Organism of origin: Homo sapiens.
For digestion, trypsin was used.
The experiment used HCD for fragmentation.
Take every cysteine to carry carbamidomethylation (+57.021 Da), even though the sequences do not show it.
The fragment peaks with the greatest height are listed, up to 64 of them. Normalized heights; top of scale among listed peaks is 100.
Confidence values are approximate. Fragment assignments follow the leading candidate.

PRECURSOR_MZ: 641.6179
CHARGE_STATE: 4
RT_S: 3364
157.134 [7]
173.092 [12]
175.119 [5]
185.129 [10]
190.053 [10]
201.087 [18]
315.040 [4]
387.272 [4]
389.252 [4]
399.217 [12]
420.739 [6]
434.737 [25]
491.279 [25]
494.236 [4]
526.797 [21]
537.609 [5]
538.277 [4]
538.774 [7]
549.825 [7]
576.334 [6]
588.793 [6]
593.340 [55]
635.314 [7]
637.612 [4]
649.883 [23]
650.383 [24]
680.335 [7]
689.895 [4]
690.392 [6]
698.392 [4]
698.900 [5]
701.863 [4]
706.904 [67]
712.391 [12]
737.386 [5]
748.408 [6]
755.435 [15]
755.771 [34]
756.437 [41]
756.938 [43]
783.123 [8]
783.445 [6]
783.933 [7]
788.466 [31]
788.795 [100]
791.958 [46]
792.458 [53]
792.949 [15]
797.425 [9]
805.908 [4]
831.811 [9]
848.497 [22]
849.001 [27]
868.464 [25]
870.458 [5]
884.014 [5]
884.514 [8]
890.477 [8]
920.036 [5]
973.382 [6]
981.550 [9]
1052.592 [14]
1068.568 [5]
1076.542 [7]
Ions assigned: [(175.119, "y1"), (387.272, "y3"), (549.825, "y10++"), (593.340, "y11++"), (649.883, "y12++"), (706.904, "y13++"), (756.437, "y14++"), (791.958, "y15++"), (848.497, "y16++"), (884.014, "y17++"), (755.435, "y22+++"), (788.466, "y23+++"), (201.087, "b2"), (797.425, "b8"), (399.217, "b8++"), (868.464, "b9"), (434.737, "b9++"), (981.550, "b10"), (491.279, "b10++"), (1052.592, "b11"), (526.797, "b11++"), (576.334, "b12++"), (689.895, "b14++"), (783.445, "y7-NH3"), (698.392, "y13-NH3++"), (173.092, "a2"), (157.134, "int(AL-CO)"), (185.129, "int(AL)"), (650.383, "y12++ 13C"), (690.392, "b14++ 13C"), (698.900, "y13-NH3++ 13C"), (755.771, "y22+++ 13C"), (756.938, "y14++ 13C"), (792.458, "y15++ 13C"), (849.001, "y16++ 13C"), (884.514, "y17++ 13C")]
Proposed sequence: AEVARAQAALAVNISAARGLQDVLR (confidence 99%)
Explained intensity: 72%
Protein match: T-complex protein 1 subunit zeta (CCT6A, P40227)
Species: Homo sapiens
Order not shown by the fragments: A1-E2, A4-A8, A16-D22, V23-L24